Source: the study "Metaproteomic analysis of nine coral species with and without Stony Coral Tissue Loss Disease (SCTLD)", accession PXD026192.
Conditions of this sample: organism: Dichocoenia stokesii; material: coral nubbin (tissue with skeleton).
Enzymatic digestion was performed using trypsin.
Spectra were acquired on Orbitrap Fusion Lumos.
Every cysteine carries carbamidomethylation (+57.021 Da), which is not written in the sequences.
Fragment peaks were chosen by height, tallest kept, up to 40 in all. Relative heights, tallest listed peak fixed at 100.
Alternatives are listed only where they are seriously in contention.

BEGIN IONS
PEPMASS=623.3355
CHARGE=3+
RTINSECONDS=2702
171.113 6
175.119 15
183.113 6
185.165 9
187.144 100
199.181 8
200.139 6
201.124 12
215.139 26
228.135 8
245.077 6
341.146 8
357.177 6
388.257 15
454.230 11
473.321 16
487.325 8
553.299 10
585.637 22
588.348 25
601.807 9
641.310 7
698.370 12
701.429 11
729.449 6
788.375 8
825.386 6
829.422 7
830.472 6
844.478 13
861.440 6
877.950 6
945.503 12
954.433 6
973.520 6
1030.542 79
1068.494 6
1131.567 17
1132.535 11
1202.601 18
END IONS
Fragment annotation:
mz,ion
175.119,y1 +R
473.321,y4 +GLK
588.348,y5 +D
701.429,y6 +I
830.472,y7 +E
945.503,y8 +D
1131.567,y10 +GE
1202.601,y11 +A
601.807,y11^2+
829.422,y16^2+
877.950,y17^2+ +P
585.637,y17^3+
454.230,b5
200.139,y3-NH3^2+
228.135,VAG internal
341.146,PGGE internal
357.177,GGEL internal
553.299,PGGELV internal
Proposed sequence: LPGGELVAGEDEIDGLKR
Chance of being right: 90%
Modifications: none
Elemental formula: C80H134N22O29
Theoretical neutral mass: 1866.9687 Da
Matched intensity: 37%
Backbone bonds with an ion: 11 of 17
Order taken from the database: G3-E5, L6-V7, G9-E10, G15-K17